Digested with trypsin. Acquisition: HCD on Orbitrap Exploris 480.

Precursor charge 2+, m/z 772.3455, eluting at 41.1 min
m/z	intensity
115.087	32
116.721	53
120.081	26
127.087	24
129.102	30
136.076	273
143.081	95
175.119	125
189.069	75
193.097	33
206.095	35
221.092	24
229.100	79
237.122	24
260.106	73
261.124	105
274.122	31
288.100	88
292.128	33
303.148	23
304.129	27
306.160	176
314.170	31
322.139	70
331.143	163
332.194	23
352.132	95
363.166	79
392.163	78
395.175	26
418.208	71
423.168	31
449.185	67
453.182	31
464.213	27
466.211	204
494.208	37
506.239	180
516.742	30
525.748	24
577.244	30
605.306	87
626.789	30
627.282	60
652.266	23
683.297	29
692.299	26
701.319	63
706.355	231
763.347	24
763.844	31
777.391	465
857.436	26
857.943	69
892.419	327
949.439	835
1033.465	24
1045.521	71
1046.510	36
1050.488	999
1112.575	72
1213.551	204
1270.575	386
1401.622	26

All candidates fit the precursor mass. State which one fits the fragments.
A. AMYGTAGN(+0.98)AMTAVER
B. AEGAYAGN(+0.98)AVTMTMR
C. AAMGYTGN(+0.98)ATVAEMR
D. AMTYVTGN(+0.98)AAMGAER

C

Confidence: almost certain
Peak labels:
- 115.09: a2
- 136.08: Imm-Y
- 143.08: b2
- 175.12: y1
- 189.07: int MG
- 193.10: int GY-CO
- 221.09: int GY
- 260.11: int AMG
- 274.12: b3
- 303.15: a4
- 304.13: int GYT-H2O
- 306.16: y2
- 322.14: int GYT
- 331.14: b4
- 352.13: int MGY
- 423.17: int AMGY
- 453.18: int MGYT
- 466.21: a5
- 494.21: b5
- 506.24: y4
- 516.74: y10-H2O 2+
- 525.75: y10 2+
- 577.24: b6-H2O
- 605.31: y5
- 626.79: y12-H2O 2+
- 627.28: y12-NH3 2+
- 692.30: y13-H2O 2+
- 706.36: y6
- 763.35: p-H2O 2+
- 763.84: p-H2O 2+ iso1
- 777.39: y7
- 892.42: y8
- 949.44: y9
- 1033.47: y10-NH3
- 1050.49: y10
- 1213.55: y11
- 1270.58: y12
- 1401.62: y13